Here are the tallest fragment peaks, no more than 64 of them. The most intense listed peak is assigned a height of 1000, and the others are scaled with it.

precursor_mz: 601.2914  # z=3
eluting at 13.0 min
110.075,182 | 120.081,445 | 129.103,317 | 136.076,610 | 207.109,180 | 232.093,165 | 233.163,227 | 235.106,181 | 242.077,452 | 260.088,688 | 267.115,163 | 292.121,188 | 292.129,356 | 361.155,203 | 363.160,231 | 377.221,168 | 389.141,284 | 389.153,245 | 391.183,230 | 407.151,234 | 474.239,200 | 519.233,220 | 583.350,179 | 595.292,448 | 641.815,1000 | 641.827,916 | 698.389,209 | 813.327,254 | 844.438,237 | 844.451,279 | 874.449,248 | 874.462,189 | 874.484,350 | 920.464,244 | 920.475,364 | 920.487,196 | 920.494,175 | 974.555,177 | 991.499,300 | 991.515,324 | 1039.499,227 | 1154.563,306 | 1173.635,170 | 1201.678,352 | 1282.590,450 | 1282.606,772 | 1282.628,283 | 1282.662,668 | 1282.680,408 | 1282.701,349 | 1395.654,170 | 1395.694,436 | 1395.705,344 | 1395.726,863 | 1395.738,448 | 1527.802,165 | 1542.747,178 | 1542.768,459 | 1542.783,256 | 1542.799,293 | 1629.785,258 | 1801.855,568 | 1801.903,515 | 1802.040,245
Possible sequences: {"DGSFIGAYAGSKEKGSVE": "90%"}
Modified residues: none
Chemical formula: C78H120N20O29
Error: -0.4 ppm
Backbone bonds with an ion: 8 of 17
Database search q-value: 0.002
Taxon: Homo sapiens
Annotated peaks: y13++ = 641.815, b3 = 260.088, immonium Y = 136.076, p = 1801.855, b3-H2O = 242.077, p-H2O+++ = 595.292, immonium F = 120.081, internal GSF = 292.129, y14 = 1395.705, b12 = 1154.563, y10 = 991.499, b4-H2O = 389.141, y13 = 1282.628, y16 = 1629.785, y15 = 1542.783, y9 = 920.464, b4 = 407.151, internal GAYA = 363.160, y4 = 391.183, a3 = 232.093

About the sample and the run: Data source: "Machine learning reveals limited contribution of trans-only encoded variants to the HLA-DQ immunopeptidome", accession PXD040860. Sample: Homo sapiens. Recorded for this sample: run type: fraction series; strain: IHW09072; material: HLA-homozygous B lymphoblastoid cells; medium: RPMI with 15% fetal bovine serum and sodium pyruvate; extract: HLA-DQ-bound peptides (SPVL3 antibody affinity eluate); fraction: RP-HPLC fraction 19. A protease was not used on the sample before the peptides were measured. The instrument in this experiment was TripleTOF 5600.